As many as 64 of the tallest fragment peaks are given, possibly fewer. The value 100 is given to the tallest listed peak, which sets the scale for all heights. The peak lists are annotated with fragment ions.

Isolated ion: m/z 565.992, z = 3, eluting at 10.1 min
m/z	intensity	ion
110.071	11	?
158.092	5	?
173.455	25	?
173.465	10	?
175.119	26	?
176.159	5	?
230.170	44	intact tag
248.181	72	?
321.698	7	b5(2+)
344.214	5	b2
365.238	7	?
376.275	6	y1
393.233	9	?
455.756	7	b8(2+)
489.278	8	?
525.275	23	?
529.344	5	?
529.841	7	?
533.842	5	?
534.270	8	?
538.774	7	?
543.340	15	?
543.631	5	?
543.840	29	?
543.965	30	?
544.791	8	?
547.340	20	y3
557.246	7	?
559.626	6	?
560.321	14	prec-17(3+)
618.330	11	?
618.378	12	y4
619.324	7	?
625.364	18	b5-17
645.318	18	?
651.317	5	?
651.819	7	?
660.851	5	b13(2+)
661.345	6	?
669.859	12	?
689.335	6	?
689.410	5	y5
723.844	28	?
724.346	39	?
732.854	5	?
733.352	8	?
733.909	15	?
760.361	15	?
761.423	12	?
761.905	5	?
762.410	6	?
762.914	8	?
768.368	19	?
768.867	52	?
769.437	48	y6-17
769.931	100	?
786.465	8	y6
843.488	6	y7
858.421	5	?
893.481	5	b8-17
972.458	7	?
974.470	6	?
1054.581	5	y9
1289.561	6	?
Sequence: (+229.16)-GGAARPNGPAAGNK(+229.16) - confident
Elemental formula: C66[13C]8H124N22[15N]2O21
Bonds covered: 8 of 13
From protein: Ras-related protein Rab-5C (RAB5C, P51148)
Position in protein: 5-18
Taxon: Homo sapiens
Order not fixed by the main ion series: G1-G2, A3-R5, P6-N7, G12-N13

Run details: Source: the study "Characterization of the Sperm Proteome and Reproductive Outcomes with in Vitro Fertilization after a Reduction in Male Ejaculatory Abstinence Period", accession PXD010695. This sample is of Homo sapiens origin. Cleavage enzyme: trypsin. How were the spectra acquired? On Orbitrap Fusion, using HCD.